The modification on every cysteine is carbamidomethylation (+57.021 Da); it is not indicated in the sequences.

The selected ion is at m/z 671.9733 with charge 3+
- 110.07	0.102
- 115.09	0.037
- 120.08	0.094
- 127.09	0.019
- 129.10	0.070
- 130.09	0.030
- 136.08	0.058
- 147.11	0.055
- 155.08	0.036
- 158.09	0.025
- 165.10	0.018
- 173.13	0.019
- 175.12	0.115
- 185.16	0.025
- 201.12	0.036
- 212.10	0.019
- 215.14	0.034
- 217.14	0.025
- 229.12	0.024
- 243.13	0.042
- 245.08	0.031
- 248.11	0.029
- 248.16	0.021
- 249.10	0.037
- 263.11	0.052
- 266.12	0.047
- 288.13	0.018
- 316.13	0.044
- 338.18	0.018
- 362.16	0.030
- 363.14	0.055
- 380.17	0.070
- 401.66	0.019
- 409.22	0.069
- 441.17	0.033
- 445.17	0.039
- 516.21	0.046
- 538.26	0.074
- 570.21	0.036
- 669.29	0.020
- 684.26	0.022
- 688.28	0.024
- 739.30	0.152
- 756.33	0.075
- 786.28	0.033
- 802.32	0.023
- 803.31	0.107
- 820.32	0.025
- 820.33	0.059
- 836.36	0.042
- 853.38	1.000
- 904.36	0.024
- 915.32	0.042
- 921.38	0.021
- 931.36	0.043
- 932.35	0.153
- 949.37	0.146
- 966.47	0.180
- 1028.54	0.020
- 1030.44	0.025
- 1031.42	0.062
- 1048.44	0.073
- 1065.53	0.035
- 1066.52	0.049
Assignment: QHNPNNDEVIPW(diox)EAYR
Match confidence: 90%
PTMs: dioxidation on W12 | Elemental formula: C87H124N26O30 | Monoisotopic mass: 2012.8977 Da | Precursor error: +0.2 ppm | Backbone bonds with an ion: 11 of 15 | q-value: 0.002 | From protein: Reticulocalbin-3 (LOC118263435, A0A2H1WQL7) | Residues: 114-129
Ions assigned: y1 (175.12), y2 (338.18), y3 (409.22), y4 (538.26), y5 (756.33), y6 (853.38), y7 (966.47), y8 (1065.53), b2 (266.12), b3 (380.17), b7 (820.33), b8 (949.37), b9 (1048.44), y1-NH3 (158.09), y5-NH3 (739.30), y6-NH3 (836.36), b2-H2O (248.11), b2-NH3 (249.10), b3-H2O (362.16), b3-NH3 (363.14), b6-NH3 (688.28), b7-H2O (802.32), b7-NH3 (803.31), b7-H2O++ (401.66), b8-H2O (931.36), b8-NH3 (932.35), b9-H2O (1030.44), b9-NH3 (1031.42), b9-NH3++ (516.21), a8 (921.38), int(EV-CO) (201.12), int(NP) (212.10), int(EV) (229.12), int(DE) (245.08), int(PW(diox)-CO) (288.13), int(PW(diox)) (316.13), int(PNND) (441.17), int(PW(diox)E) (445.17), int(PNNDE) (570.21), int(PNNDEV) (669.29), Imm-H (110.07), Imm-Y (136.08)

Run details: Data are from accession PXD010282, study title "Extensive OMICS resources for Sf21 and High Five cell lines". The study's record names Spodoptera frugiperda and Trichoplusia ni. Experimental condition: strain: Sf21; material: cells; extract: tryptic peptides, high pH reversed-phase prefractionated; method: MaxQuant Andromeda peak list, HCD FTMS. The enzyme used for digestion was trypsin. Fragments with a clear isotope pattern were recalculated as singly charged ions.